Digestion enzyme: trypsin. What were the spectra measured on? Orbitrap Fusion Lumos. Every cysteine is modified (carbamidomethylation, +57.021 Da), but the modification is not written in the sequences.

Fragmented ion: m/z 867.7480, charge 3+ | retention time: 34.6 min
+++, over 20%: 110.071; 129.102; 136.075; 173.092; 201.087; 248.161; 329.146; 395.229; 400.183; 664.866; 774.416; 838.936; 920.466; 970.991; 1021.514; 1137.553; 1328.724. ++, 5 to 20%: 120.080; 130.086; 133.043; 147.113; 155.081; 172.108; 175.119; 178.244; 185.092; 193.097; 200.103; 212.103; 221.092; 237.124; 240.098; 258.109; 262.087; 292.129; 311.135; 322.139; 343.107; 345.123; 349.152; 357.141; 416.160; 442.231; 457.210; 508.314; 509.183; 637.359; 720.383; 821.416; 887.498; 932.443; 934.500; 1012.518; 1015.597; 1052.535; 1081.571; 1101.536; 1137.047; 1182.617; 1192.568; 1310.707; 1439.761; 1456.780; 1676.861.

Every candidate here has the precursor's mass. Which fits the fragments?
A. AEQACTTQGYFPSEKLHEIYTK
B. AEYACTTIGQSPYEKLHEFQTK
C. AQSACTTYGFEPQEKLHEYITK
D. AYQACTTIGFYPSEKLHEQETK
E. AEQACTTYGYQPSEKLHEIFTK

AEQACTTYGYQPSEKLHEIFTK (E). Matching the b and y ions to the spectrum gives 10 for A, 3 for B, 3 for C, 2 for D and 21 for E.

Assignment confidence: firm, 99%
Peak labels:
147.113 y(1) +K
248.161 y(2) +T
395.229 y(3) +F
508.314 y(4) +I
637.359 y(5) +E
774.416 y(6) +H
887.498 y(7) +L
1015.597 y(8) +K
1328.724 y(11) +PSE
664.866 y(11)++
1456.780 y(12) +Q
1676.861 y(14) +GY
838.936 y(14)++
920.466 y(15)++ +Y
970.991 y(16)++ +T
1021.514 y(17)++ +T
1101.536 y(18)++ +C
1137.047 y(19)++ +A
201.087 b(2) +AE
329.146 b(3) +Q
400.183 b(4) +A
129.102 y(1)-H2O
130.086 y(1)-NH3
1310.707 y(11)-H2O
1439.761 y(12)-NH3
720.383 y(12)-NH3++
1012.518 y(17)-H2O++
1192.568 y(20)-NH3++
311.135 b(3)-H2O
173.092 a(2)
172.108 int(QA-CO)
185.092 int(PS)
193.097 int(YG-CO)
200.103 int(QA)
221.092 int(YG)
240.098 int(EQ-H2O)
258.109 int(EQ)
262.087 int(CT)
292.129 int(YQ)
322.139 int(TYG)
349.152 int(GYQ)
442.231 int(PSEK)
110.071 Imm-H
120.080 Imm-F
133.043 Imm-C(cam)
136.075 Imm-Y
1137.553 y(19)++ 13C